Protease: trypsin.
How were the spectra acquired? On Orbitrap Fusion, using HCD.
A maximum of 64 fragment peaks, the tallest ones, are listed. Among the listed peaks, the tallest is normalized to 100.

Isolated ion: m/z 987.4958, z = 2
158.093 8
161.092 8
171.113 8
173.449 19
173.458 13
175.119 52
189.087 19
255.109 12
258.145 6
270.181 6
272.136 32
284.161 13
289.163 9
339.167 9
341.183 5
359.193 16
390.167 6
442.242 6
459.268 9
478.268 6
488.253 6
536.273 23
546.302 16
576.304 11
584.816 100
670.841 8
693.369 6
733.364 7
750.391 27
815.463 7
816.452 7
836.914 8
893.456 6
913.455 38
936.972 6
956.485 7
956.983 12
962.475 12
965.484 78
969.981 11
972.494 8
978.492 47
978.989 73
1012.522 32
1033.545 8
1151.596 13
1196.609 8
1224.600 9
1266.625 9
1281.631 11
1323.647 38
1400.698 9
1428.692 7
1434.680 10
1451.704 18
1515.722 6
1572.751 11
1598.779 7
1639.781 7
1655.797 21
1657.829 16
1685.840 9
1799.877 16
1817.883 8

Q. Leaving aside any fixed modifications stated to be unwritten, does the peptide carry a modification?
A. Modifications to report: none.

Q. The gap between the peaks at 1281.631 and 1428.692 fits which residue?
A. Observed difference: 147.061. Matching residue: phenylalanine (F). Residue mass: 147.068.

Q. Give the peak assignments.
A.
- 175.119: y1+
- 289.163: y2+
- 459.268: y4+
- 546.302: y5+
- 693.369: y6+
- 750.391: y7+
- 913.455: y8+
- 1012.522: y9+
- 584.816: y10++
- 670.841: y12++
- 836.914: y15++
- 893.456: y16++
- 936.972: y17++
- 189.087: b2+
- 359.193: b4+
- 962.475: b9+
- 1224.600: b11+
- 1281.631: b12+
- 1428.692: b13+
- 1515.722: b14+
- 1572.751: b15+
- 1685.840: b16+
- 1799.877: b17+
- 158.093: y1-NH3+
- 272.136: y2-NH3+
- 442.242: y4-NH3+
- 733.364: y7-NH3+
- 1151.596: y10-NH3+
- 576.304: y10-NH3++
- 1266.625: y11-NH3+
- 1323.647: y12-NH3+
- 1451.704: y13-NH3+
- 1598.779: y14-NH3+
- 1655.797: y15-NH3+
- 284.161: b3-H2O+
- 341.183: b4-H2O+
- 488.253: b5-H2O+
- 161.092: a2+
- 1196.609: a11+
- 1400.698: a13+
- 1657.829: a16+
- 978.492: precursor-H2O++
- 978.989: precursor-NH3++
- 171.113: IG internal
- 258.145: SIG internal

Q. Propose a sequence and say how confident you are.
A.
1. TSIGFQGDRVYGFSGINR (0.99)

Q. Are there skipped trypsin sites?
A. Uncut after R9; total 1.

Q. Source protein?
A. META domain protein (HMPREF0397_1592, D5REF7), residues 64 to 81.

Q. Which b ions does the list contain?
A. b2, b4, b9, b11, b12, b13, b14, b15, b16 and b17.

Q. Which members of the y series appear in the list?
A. y1, y2, y4, y5, y6, y7, y8, y9, y10, y12, y15, y16 and y17.